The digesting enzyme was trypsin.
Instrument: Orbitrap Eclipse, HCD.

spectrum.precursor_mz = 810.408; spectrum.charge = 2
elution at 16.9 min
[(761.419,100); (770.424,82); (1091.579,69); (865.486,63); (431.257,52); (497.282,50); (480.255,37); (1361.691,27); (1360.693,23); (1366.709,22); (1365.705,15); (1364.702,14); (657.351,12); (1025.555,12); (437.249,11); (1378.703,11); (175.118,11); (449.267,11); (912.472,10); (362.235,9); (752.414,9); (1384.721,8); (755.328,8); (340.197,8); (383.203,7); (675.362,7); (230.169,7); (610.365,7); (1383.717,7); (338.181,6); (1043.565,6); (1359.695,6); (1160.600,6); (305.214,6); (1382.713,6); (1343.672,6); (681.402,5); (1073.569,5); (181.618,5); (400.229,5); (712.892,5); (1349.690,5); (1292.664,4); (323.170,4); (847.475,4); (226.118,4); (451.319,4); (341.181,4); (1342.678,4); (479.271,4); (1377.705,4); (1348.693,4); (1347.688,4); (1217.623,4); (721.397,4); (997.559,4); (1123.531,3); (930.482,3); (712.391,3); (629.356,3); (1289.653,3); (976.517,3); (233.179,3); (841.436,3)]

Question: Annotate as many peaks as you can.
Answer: 761.419 precursor-H3PO4++, 1091.579 y10, 865.486 y8, 431.257 b2-H3PO4, 497.282 y4, 480.255 y4-NH3, 657.351 b4-H3PO4, 1025.555 b8-H3PO4, 175.118 y1, 912.472 b7-H3PO4, 362.235 b1, 755.328 b4, 383.203 y3-NH3, 610.365 y5, 1160.600 y11-H3PO4, 305.214 intact tag, 681.402 y6, 1073.569 y10-H2O, 400.229 y3, 323.170 int(PPQ), 847.475 y8-H2O, 226.118 int(PQ), 479.271 y4-H2O, 1123.531 b8, 976.517 y9-H2O, 841.436 b6-H3PO4

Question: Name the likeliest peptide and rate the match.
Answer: [+304.2071]-GS[+79.9663]PEPSALPPQR
Estimated probability: 99%

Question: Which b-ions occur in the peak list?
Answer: b1, b4 and b8.

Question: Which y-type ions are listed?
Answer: y1, y3, y4, y5, y6, y8 and y10.

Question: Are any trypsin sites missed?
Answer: None.